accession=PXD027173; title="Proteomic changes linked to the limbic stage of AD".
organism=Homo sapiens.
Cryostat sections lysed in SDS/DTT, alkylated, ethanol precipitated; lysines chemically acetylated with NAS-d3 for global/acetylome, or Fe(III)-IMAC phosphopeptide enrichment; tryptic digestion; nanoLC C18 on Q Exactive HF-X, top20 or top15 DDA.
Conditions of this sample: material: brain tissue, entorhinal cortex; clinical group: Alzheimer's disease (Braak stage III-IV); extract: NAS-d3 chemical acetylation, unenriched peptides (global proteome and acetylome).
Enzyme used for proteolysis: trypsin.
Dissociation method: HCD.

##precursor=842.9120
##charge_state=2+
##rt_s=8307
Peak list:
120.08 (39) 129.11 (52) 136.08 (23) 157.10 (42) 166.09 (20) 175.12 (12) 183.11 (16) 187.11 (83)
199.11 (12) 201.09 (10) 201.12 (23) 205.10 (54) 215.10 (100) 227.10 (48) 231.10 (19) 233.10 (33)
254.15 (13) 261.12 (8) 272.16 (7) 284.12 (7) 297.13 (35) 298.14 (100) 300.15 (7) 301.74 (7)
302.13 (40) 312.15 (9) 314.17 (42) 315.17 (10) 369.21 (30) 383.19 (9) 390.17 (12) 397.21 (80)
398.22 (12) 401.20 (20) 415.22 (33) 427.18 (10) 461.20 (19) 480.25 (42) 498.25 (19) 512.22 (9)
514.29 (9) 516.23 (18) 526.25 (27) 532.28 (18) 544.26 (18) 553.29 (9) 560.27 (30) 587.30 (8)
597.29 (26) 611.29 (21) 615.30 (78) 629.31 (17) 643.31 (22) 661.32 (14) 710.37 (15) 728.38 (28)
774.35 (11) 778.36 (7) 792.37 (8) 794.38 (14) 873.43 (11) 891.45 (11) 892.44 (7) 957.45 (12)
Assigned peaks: immonium F = 120.08, immonium Y = 136.08, y1 = 166.09, internal VT-H2O = 183.11, a2 = 187.11, internal PE-CO = 199.11, internal EA = 201.09, internal VT = 201.12, internal TM-CO = 205.10, b2 = 215.10, internal PE = 227.10, internal TE = 231.10, internal TM = 233.10, internal AVT-H2O = 254.15, internal YP = 261.12, internal AVT = 272.16, internal TEA-H2O = 284.12, y2 = 297.13, internal PEA = 298.14, internal EAV = 300.15, internal TEA = 302.13, b3 = 314.17, internal YPE = 390.17, b4-H2O = 397.21, internal VTEA = 401.20, b4 = 415.22, internal YPEA = 461.20, b5-H2O = 526.25, b5 = 544.26, a6 = 587.30, b6-H2O = 597.29, b6 = 615.30, b7-H2O = 710.37, b7 = 728.38, y7 = 794.38, b8-H2O = 873.43, b8 = 891.45, y8 = 957.45
ID: DVVTEAIYPEAVTMF
Chance of being right: 99%
Alternative assignments: -
Formula: C77H117N15O25S
Intensity explained: 72%
Cleavages seen: 9 of 14
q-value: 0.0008
Protein match: Serine/threonine-protein phosphatase 2A 56 kDa regulatory subunit delta isoform (PPP2R5D, Q14738)
Measured neutral mass: 1683.809 Da
Peptide ends: one end was not made by the enzyme
Order taken from the database: D1-V2, P9-T13